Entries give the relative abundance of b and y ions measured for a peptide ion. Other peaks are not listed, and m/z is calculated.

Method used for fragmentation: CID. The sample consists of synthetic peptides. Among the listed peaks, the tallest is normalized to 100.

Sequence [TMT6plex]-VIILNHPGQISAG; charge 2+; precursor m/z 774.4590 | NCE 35
329.239 9 b1
442.323 11 b2
460.300 6 b6^2
508.826 2 b7^2
537.337 13 b8^2
555.407 15 b3
601.366 55 b9^2
629.325 57 y7
657.908 80 b10^2
668.491 17 b4
701.424 28 b11^2
736.943 31 b12^2
766.384 3 y8
782.534 34 b5
880.427 4 y9
919.593 100 b6
993.511 5 y10
1073.667 3 b8
1106.595 5 y11
1201.725 1 b9
1219.679 7 y12

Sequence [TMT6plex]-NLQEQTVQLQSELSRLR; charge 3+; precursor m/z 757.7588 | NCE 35
288.203 9 y2
322.714 24 y5^2
344.213 29 b1
387.235 4 y6^2
430.751 11 y7^2
444.304 11 y3
457.297 33 b2
494.780 4 y8^2
531.336 11 y4
551.322 13 y9^2
585.356 67 b3
615.352 13 y10^2
644.420 16 y5
664.886 18 y11^2
714.398 84 b4
715.410 44 y12^2
773.463 7 y6
779.439 47 y13^2
842.457 49 b5
843.960 75 y14^2
860.495 31 y7
907.990 40 y15^2
943.505 44 b6
964.532 65 y16^2
988.553 11 y8
992.537 73 b15^2
1042.573 45 b7
1049.079 100 b16^2
1101.637 11 y9
1170.632 31 b8
1229.696 7 y10
1283.716 9 b9
1328.765 2 y11
1411.774 4 b10
1627.849 4 b12

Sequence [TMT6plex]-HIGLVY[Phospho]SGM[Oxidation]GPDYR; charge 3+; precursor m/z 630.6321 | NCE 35
240.660 1 b2^2
269.171 6 b3^2
275.635 2 y4^2
304.145 2 y5^2
325.713 34 b4^2
338.182 51 y2
367.229 12 b1
375.247 39 b5^2
377.663 10 y6^2
406.174 3 y7^2
449.690 13 y8^2
453.209 5 y3
480.313 11 b2
496.762 100 b6^2
537.335 31 b3
540.278 26 b7^2
550.262 15 y4
568.789 24 b8^2
571.205 14 y9^2
607.283 61 y5
620.739 13 y10^2
642.306 26 b9^2
650.419 47 b4
670.817 19 b10^2
677.281 7 y11^2
705.792 4 y12^2
719.344 3 b11^2
749.487 34 b5
754.319 15 y6
762.334 7 y13^2
776.857 69 b12^2
811.340 39 y7
858.389 16 b13^2
898.372 46 y8
992.517 16 b6
1079.549 2 b7
1136.570 3 b8
1141.402 32 y9
1240.470 2 y10

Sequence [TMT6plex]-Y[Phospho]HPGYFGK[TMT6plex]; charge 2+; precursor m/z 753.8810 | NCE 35
372.218 1 y4^2
376.276 18 y1
433.297 22 y2
473.200 37 b1
517.785 2 y7^2
566.247 3 b7^2
580.366 27 y3
610.259 69 b2
707.312 3 b3
743.429 9 y4
764.333 6 b4
800.450 16 y5
897.503 100 y6
927.396 17 b5
1034.562 19 y7
1074.465 12 b6
1131.486 9 b7

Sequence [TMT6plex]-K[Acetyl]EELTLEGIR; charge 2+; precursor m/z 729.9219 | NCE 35
288.203 3 y2
344.703 7 y6^2
345.224 70 y3
400.276 39 b1
401.245 7 y7^2
436.750 7 b5^2
474.267 6 y4
529.318 44 b2
530.288 6 y9^2
557.813 3 b7^2
586.324 4 b8^2
587.351 12 y5
642.866 9 b9^2
658.361 57 b3
688.399 19 y6
771.445 35 b4
801.483 52 y7
872.493 43 b5
930.525 50 y8
985.577 28 b6
1059.568 63 y9
1114.619 100 b7
1171.641 38 b8
1284.725 25 b9

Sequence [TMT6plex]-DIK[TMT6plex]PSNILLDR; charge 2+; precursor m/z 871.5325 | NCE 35
345.197 5 b1
458.281 5 b2
516.314 1 y4
557.337 4 b6^2
613.879 4 b7^2
629.398 2 y5
642.896 5 y9^2
670.421 8 b8^2
699.438 100 y10^2
726.963 6 b9^2
743.441 2 y6
784.477 23 b10^2
815.539 16 b3
830.473 2 y7
927.526 26 y8
1113.667 3 b6
1226.751 3 b7
1284.784 6 y9
1339.835 3 b8
1397.868 8 y10
1452.919 2 b9
1567.946 29 b10

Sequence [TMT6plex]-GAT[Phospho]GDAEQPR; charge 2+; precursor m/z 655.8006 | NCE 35
272.172 25 y2
287.192 4 b1
358.229 8 b2
400.230 47 y3
477.190 1 y8^2
512.708 5 y9^2
529.273 11 y4
539.243 19 b3
596.264 9 b4
600.310 100 y5
711.291 43 b5
715.337 3 y6
772.358 94 y7
782.328 5 b6
911.371 18 b7
953.372 2 y8
1039.429 15 b8
1136.482 2 b9

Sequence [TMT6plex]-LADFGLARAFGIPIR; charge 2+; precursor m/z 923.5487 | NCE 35
343.254 6 b1
385.256 3 y3
414.291 3 b2
529.318 32 b3
659.393 100 y12^2
702.430 3 y6
731.424 6 b12^2
733.408 3 b5
773.467 9 y7
779.951 3 b13^2
836.493 9 b14^2
846.492 9 b6
1073.630 3 b8
1317.779 15 y12
1461.842 9 b12
1671.978 6 b14

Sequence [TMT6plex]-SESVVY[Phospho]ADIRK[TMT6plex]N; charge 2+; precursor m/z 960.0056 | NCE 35
317.202 2 b1
446.245 12 b2
473.288 3 y6^2
490.319 5 y2
533.277 5 b3
594.802 2 y7^2
632.345 12 b4
644.337 3 y8^2
646.420 10 y3
693.871 3 y9^2
715.350 3 b10^2
731.414 18 b5
737.387 10 y10^2
759.504 100 y4
801.908 4 y11^2
874.531 12 y5
893.979 65 b11^2
945.568 10 y6
974.443 8 b6
1045.480 4 b7
1160.507 95 b8
1188.598 7 y7
1273.591 3 b9
1287.666 5 y8
1386.734 3 y9
1429.693 4 b10
1473.766 7 y10
1602.809 1 y11

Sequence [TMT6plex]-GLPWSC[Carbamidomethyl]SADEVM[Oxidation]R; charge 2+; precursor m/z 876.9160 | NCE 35
287.192 18 b1
400.276 75 b2
421.223 10 y3
497.328 3 b3
550.265 57 y4
665.292 4 y5
677.282 6 y11^2
683.408 16 b4
736.329 2 y6
770.440 11 b5
823.361 9 y7
930.471 6 b6
983.392 6 y8
1017.503 5 b7
1070.424 10 y9
1088.540 7 b8
1203.567 100 b9
1256.503 3 y10
1332.609 18 b10
1353.556 63 y11
1431.678 9 b11
1466.640 3 y12
1578.713 11 b12